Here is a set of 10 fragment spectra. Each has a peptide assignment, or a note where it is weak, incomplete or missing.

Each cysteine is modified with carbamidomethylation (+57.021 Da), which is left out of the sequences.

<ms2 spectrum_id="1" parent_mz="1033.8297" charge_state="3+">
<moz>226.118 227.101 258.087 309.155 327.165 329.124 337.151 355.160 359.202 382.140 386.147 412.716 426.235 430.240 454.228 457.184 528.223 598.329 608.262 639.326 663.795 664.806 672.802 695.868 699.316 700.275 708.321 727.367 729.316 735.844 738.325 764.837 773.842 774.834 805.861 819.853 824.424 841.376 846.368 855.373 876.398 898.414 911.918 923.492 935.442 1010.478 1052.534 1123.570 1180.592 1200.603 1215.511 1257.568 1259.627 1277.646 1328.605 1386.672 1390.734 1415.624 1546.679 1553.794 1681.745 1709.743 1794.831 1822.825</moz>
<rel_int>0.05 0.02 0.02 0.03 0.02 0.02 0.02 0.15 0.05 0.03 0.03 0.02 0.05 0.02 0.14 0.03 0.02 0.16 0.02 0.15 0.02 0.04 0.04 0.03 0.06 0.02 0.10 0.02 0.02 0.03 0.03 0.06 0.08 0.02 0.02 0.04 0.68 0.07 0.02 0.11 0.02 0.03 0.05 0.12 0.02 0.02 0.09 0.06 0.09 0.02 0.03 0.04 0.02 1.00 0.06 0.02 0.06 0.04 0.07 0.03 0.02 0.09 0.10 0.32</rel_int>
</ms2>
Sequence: APCQAGDLRDMISMYLPGAEVPEPAAPSR
Est. probability: 99%
Formula: C132H211N37O43S3; Matched intensity: 89%; Measured neutral mass: 3098.467 Da
Matched peaks: 359.202 is y3, 430.240 is y4, 598.329 is y6, 727.367 is y7, 824.424 is y8, 412.716 is y8++, 923.492 is y9, 1052.534 is y10, 1123.570 is y11, 1180.592 is y12, 1277.646 is y13, 639.326 is y13++, 1390.734 is y14, 695.868 is y14++, 1553.794 is y15, 1200.603 is y22++, 329.124 is b3, 457.184 is b4, 528.223 is b5, 700.275 is b7, 1215.511 is b11, 608.262 is b11++, 1328.605 is b12, 664.806 is b12++, 708.321 is b13++, 1546.679 is b14, 773.842 is b14++, 1709.743 is b15, 855.373 is b15++, 1822.825 is b16, 911.918 is b16++, 1259.627 is y13-H2O, 699.316 is b13-H2O++, 764.837 is b14-H2O++, 846.368 is b15-H2O++, 1681.745 is a15, 1794.831 is a16, 226.118 is internal PGA, 227.101 is internal PE, 258.087 is internal PC, 327.165 is internal AAPS, 355.160 is internal PGAE, 382.140 is internal SMY, 386.147 is internal PCQ, 454.228 is internal PGAEV

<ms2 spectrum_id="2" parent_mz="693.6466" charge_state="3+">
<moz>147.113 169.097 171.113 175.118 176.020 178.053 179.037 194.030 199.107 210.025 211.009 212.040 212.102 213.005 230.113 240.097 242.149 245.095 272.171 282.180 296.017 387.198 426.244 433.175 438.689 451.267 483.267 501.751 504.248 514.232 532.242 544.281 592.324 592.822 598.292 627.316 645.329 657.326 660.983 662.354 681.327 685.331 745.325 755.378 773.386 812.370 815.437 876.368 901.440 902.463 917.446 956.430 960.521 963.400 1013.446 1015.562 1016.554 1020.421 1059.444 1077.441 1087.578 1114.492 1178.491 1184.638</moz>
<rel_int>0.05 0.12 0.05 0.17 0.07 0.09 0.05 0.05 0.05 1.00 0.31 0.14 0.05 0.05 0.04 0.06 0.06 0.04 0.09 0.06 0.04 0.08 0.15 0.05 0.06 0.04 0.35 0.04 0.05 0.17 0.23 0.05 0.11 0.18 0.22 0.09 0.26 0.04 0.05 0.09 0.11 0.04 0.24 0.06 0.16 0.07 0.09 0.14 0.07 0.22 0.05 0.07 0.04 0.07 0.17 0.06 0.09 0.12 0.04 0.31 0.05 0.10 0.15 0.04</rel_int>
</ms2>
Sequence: TPM(+15.99)SVLQQTGGSMM(+15.99)DGPGPR
Est. probability: 95%
Formula: C83H139N25O31S3; Matched intensity: 54%; Measured neutral mass: 2077.918 Da
Matched peaks: 175.118 is y1, 272.171 is y2, 426.244 is y4, 483.267 is y5, 598.292 is y6, 745.325 is y7, 876.368 is y8, 438.689 is y8++, 963.400 is y9, 1020.421 is y10, 1077.441 is y11, 1178.491 is y12, 199.107 is b2, 433.175 is b4, 532.242 is b5, 645.329 is b6, 773.386 is b7, 901.440 is b8, 681.327 is y7-CH4SO, 812.370 is y8-CH4SO, 956.430 is y10-CH4SO, 1013.446 is y11-CH4SO, 1114.492 is y12-CH4SO, 514.232 is b5-H2O, 627.316 is b6-H2O, 755.378 is b7-H2O, 171.113 is a2, 504.248 is a5, 212.102 is internal GPG, 230.113 is internal QT, 242.149 is internal LQ, 245.095 is internal PM(+15.99), 544.281 is internal PM(+15.99)SVL

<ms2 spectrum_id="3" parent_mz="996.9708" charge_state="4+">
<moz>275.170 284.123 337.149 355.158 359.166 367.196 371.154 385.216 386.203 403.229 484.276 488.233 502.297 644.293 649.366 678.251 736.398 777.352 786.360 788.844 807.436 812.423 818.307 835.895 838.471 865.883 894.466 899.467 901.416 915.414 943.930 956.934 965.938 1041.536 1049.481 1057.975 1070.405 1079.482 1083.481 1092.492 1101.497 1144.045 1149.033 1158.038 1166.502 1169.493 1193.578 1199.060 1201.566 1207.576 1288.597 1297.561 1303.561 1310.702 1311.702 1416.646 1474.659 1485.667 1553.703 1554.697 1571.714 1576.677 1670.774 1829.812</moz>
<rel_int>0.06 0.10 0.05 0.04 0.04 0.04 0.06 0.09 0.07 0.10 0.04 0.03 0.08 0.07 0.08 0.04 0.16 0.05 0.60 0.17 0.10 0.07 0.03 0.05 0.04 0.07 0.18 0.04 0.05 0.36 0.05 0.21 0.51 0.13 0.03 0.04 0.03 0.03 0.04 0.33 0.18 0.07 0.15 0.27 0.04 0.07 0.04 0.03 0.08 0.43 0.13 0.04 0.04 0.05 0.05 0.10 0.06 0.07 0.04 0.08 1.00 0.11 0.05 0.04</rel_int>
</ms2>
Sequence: SRDSPTGSSGSFHLCPGVTPSSIVPGESCFSASFVQQK
Est. probability: 99%
Formula: C170H262N48O59S2; Matched intensity: 87%; Measured neutral mass: 3983.854 Da
Matched peaks: 275.170 is y2, 403.229 is y3, 502.297 is y4, 649.366 is y5, 736.398 is y6, 807.436 is y7, 894.466 is y8, 1041.536 is y9, 1201.566 is y10, 1288.597 is y11, 1474.659 is y13, 1571.714 is y14, 786.360 is y14++, 1670.774 is y15, 835.895 is y15++, 359.166 is b3, 644.293 is b6, 1166.502 is b12, 1303.561 is b13, 1416.646 is b14, 1576.677 is b15, 788.844 is b15++, 865.883 is b17++, 1829.812 is b18, 915.414 is b18++, 965.938 is b19++, 1057.975 is b21++, 1101.497 is b22++, 1158.038 is b23++, 1207.576 is b24++, 385.216 is y3-H2O, 386.203 is y3-NH3, 1553.703 is y14-H2O, 1554.697 is y14-NH3, 777.352 is y14-H2O++, 956.934 is b19-H2O++, 1092.492 is b22-H2O++, 1149.033 is b23-H2O++, 1199.060 is b24-NH3++, 284.123 is internal PGE, 371.154 is internal PGES, 484.276 is internal PSSIV, 678.251 is internal PGESCF

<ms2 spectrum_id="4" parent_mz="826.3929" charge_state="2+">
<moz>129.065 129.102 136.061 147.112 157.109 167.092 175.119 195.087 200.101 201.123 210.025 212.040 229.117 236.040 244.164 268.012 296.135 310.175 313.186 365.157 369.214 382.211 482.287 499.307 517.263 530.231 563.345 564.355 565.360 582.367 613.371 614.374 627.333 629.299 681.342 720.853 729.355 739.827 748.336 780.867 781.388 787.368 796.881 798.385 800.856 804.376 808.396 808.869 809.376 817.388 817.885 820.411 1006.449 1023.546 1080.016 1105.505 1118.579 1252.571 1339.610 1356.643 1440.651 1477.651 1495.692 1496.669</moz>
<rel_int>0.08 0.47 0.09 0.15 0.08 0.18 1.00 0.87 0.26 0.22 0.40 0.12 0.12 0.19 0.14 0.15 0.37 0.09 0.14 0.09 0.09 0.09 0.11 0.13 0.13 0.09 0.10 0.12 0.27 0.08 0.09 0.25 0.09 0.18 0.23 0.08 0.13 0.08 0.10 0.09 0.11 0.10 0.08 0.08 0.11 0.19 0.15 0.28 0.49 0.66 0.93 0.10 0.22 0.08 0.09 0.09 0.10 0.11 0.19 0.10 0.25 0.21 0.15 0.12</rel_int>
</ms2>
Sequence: none found
Measured neutral mass: 1650.771 Da

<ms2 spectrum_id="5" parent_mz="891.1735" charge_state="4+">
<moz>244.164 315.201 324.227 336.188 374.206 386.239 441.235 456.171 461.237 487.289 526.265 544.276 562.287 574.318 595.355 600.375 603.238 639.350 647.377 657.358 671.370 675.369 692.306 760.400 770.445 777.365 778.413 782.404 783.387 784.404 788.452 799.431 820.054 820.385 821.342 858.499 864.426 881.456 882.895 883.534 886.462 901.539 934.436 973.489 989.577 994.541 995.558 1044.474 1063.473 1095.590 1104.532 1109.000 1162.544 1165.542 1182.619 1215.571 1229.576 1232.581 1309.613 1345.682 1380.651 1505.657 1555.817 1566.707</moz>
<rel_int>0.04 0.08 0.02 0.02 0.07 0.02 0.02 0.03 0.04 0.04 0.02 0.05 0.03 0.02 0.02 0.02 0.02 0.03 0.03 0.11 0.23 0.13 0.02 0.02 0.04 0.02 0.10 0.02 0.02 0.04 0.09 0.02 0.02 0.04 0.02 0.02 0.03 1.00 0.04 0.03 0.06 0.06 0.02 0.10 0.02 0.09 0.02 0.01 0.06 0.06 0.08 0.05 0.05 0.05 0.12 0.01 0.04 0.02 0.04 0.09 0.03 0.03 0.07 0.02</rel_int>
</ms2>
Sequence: none found
Measured neutral mass: 3560.665 Da

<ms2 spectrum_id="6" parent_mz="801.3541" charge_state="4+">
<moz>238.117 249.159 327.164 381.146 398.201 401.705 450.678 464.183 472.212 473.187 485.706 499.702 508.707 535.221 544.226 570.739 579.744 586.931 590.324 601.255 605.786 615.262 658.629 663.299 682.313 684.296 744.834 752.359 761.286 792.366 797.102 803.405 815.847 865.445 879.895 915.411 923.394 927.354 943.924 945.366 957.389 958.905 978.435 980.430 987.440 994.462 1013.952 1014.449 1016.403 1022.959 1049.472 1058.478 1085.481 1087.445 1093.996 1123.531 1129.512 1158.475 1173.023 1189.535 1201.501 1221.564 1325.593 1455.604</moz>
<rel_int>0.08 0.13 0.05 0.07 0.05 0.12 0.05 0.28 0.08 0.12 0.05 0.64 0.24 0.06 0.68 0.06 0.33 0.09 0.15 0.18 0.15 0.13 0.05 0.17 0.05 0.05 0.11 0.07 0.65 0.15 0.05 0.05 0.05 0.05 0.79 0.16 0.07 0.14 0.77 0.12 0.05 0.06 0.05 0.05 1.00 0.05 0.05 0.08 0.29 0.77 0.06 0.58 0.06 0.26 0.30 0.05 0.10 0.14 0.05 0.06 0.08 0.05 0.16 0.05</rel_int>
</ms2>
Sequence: RAEDECPSAAAASGAPGSRGDEEEPDSAREK
Est. probability: 99%
Formula: C125H200N42O55S; Matched intensity: 85%; Measured neutral mass: 3201.387 Da
Matched peaks: 590.324 is y5, 401.705 is y7++, 1189.535 is y10, 879.895 is y16++, 586.931 is y16+++, 915.411 is y17++, 943.924 is y18++, 987.440 is y19++, 658.629 is y19+++, 1022.959 is y20++, 682.313 is y20+++, 1058.478 is y21++, 1093.996 is y22++, 1129.512 is y23++, 1173.023 is y24++, 1221.564 is y25++, 472.212 is b4, 601.255 is b5, 761.286 is b6, 381.146 is b6++, 945.366 is b8, 473.187 is b8++, 1016.403 is b9, 508.707 is b9++, 1087.445 is b10, 544.226 is b10++, 1158.475 is b11, 579.744 is b11++, 615.262 is b12++, 978.435 is y19-H2O++, 1013.952 is y20-H2O++, 1014.449 is y20-NH3++, 1049.472 is y21-H2O++, 1085.481 is y22-NH3++, 927.354 is b8-H2O, 464.183 is b8-H2O++, 499.702 is b9-H2O++, 535.221 is b10-H2O++, 570.739 is b11-H2O++, 1455.604 is b29-NH3++, 797.102 is precursor-NH3++++, 327.164 is internal PSAA, 398.201 is internal PSAAA

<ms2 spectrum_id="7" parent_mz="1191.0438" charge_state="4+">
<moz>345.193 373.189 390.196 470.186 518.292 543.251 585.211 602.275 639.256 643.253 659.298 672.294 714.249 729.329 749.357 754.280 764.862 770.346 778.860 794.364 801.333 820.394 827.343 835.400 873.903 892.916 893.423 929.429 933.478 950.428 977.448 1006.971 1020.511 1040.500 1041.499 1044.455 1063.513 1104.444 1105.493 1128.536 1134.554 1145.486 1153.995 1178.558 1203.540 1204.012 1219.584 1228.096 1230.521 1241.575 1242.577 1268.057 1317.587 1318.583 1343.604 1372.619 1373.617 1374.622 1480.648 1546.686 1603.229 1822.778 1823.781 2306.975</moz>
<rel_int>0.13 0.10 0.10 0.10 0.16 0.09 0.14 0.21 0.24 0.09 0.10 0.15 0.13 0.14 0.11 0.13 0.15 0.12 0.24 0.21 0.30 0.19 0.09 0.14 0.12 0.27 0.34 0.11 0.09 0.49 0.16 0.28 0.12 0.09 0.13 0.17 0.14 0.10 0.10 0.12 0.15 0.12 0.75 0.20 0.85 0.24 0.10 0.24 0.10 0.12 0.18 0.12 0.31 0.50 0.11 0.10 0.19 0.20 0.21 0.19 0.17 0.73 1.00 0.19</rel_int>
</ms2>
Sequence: (+42.01)-AADSREEKDGELNVLDDILTEVPEQDDELYNPESEQDKNEK
Est. probability: 99%
Formula: C198H310N52O84; Matched intensity: 61%; Measured neutral mass: 4760.146 Da
Matched peaks: 390.196 is y3, 518.292 is y4, 977.448 is y8, 1203.540 is y10, 602.275 is y10++, 1317.587 is y11, 659.298 is y11++, 1480.648 is y12, 2306.975 is y19, 1153.995 is y19++, 1268.057 is y21++, 1318.583 is y22++, 1546.686 is y26++, 1603.229 is y27++, 543.251 is b5, 672.294 is b6, 801.333 is b7, 929.429 is b8, 1044.455 is b9, 1230.521 is b11, 1343.604 is b12, 729.329 is b13++, 778.860 is b14++, 835.400 is b15++, 892.916 is b16++, 950.428 is b17++, 1006.971 is b18++, 1063.513 is b19++, 1178.558 is b21++, 1228.096 is b22++, 1145.486 is y19-NH3++, 770.346 is b14-NH3++, 1219.584 is b22-NH3++, 470.186 is internal PEQD, 585.211 is internal PEQDD, 714.249 is internal PEQDDE, 893.423 is b16++ isotope

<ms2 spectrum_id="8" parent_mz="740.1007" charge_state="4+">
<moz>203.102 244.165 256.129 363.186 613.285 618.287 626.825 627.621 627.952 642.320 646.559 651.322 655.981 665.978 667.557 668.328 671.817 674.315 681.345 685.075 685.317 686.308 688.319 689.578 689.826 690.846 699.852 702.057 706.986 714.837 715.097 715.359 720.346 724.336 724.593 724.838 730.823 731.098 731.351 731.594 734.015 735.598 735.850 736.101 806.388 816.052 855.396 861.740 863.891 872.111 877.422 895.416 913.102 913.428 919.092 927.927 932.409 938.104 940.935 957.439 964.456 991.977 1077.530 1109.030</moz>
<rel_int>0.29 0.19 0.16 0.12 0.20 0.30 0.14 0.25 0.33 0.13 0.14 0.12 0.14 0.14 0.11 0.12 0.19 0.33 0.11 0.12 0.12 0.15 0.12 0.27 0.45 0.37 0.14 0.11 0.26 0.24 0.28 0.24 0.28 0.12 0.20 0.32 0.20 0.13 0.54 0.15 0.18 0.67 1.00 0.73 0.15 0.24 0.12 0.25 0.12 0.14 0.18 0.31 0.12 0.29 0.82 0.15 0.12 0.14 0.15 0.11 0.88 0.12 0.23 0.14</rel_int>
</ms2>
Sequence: TTATHTQSFKQQCHSHISADEKASEK
Est. probability: 99%
Formula: C122H193N39O45S; Matched intensity: 63%; Measured neutral mass: 2956.374 Da
Matched peaks: 363.186 is y3, 806.388 is y7, 877.422 is y8, 964.456 is y9, 1077.530 is y10, 651.322 is y12++, 863.891 is y15++, 927.927 is y16++, 991.977 is y17++, 1109.030 is y19++, 816.052 is y21+++, 861.740 is y22+++, 895.416 is y23+++, 919.092 is y24+++, 689.578 is y24++++, 714.837 is y25++++, 203.102 is b2, 613.285 is b6, 940.935 is b16++, 627.621 is b16+++, 642.320 is y12-H2O++, 855.396 is y15-NH3++, 256.129 is b3-H2O, 724.336 is b7-NH3, 957.439 is b9-H2O, 671.817 is b12-NH3++, 932.409 is b16-NH3++, 735.598 is precursor-H2O++++, 735.850 is precursor-NH3++++, 627.952 is b16+++ isotope, 689.826 is y24++++ isotope, 715.097 is y25++++ isotope, 715.359 is y25++++ 2nd isotope, 736.101 is precursor-NH3++++ isotope

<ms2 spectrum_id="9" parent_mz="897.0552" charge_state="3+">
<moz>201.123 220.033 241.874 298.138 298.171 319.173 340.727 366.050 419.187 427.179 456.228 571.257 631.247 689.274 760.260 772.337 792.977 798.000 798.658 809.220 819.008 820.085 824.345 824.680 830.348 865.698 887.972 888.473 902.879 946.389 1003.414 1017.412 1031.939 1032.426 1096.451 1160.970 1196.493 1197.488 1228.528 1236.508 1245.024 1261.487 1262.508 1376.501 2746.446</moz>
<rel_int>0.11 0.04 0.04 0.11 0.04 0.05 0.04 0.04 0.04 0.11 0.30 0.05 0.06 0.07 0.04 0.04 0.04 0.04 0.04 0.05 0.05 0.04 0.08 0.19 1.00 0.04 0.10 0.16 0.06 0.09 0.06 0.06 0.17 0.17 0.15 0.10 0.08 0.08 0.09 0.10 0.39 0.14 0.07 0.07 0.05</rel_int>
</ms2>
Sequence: SLPAEEGNSGKKDDGGGGSSCQDHSGR
Est. probability: 99%
Formula: C103H165N37O46S; Matched intensity: 71%; Measured neutral mass: 2688.144 Da
Matched peaks: 319.173 is y3, 456.228 is y4, 571.257 is y5, 946.389 is y8, 1261.487 is y13, 631.247 is y13++, 1376.501 is y14, 902.879 is y18++, 1003.414 is y20++, 1031.939 is y21++, 1096.451 is y22++, 1160.970 is y23++, 1196.493 is y24++, 798.000 is y24+++, 1245.024 is y25++, 830.348 is y25+++, 201.123 is b2, 298.171 is b3, 1236.508 is y25-NH3++, 298.138 is internal PAE, 427.179 is internal PAEE, 1032.426 is y21++ isotope, 1262.508 is y13 isotope

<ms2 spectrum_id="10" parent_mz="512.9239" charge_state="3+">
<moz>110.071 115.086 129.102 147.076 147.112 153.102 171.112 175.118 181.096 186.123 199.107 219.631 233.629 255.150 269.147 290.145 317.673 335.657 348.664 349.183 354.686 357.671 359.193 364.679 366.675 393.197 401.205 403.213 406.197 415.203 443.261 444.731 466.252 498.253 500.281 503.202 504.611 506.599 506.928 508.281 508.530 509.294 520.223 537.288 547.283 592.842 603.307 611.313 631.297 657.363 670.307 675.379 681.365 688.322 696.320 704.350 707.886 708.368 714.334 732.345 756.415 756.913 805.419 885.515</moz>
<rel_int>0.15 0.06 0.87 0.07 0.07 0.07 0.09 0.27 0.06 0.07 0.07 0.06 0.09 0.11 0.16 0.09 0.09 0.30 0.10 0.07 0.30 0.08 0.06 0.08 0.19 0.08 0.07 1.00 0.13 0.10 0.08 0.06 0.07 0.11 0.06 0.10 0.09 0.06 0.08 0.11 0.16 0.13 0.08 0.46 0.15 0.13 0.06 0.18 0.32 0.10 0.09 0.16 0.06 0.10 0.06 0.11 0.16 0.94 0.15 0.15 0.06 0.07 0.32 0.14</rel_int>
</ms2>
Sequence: CRGEKTPPVYSSR
Est. probability: 99%
Formula: C64H105N21O21S; Matched intensity: 47%; Measured neutral mass: 1535.750 Da
Matched peaks: 175.118 is y1, 349.183 is y3, 611.313 is y5, 708.368 is y6, 354.686 is y6++, 805.419 is y7, 403.213 is y7++, 503.202 is b4, 631.297 is b5, 732.345 is b6, 366.675 is b6++, 415.203 is b7++, 444.731 is y8-H2O++, 714.334 is b6-H2O, 357.671 is b6-H2O++, 406.197 is b7-H2O++, 603.307 is a5, 704.350 is a6, 171.112 is internal TP-CO, 181.096 is internal TP-H2O, 199.107 is internal TP, 359.193 is internal EKT

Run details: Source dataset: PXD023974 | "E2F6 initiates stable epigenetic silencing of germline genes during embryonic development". The sample material stems from Mus musculus. The peptides were measured on Q Exactive Plus.